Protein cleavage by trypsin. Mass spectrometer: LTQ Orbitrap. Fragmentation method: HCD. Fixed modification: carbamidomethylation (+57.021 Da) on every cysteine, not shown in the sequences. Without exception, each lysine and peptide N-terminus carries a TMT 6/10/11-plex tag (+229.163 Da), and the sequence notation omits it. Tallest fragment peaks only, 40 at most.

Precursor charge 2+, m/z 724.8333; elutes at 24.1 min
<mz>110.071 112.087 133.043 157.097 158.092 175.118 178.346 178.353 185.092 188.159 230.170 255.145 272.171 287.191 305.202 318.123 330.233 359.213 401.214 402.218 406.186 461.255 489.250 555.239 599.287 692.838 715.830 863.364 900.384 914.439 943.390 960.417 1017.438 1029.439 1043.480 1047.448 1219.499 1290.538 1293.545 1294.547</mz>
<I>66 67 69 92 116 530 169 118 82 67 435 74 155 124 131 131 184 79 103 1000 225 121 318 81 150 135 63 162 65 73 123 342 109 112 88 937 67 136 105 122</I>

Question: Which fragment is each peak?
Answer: y1 at 175.12 | y3 at 406.19 | y8 at 863.36 | y9 at 960.42 | y10 at 1047.45 | b1 at 287.19 | b2 at 402.22 | b3 at 489.25 | b8 at 914.44 | b9 at 1043.48 | y1-NH3 at 158.09 | y2-NH3 at 318.12 | y9-NH3 at 943.39 | y10-H2O at 1029.44 | a3 at 461.26 | precursor-H2O++ at 715.83 | int(SP-CO) at 157.10 | int(SP) at 185.09 | int(PPSSGE) at 555.24 | immonium R-NH3 at 112.09 | immonium C(cam) at 133.04 | intact tag at 230.17

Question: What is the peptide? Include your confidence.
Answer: GN[Deamidated]SPPSSGEACR
Reliability: very strong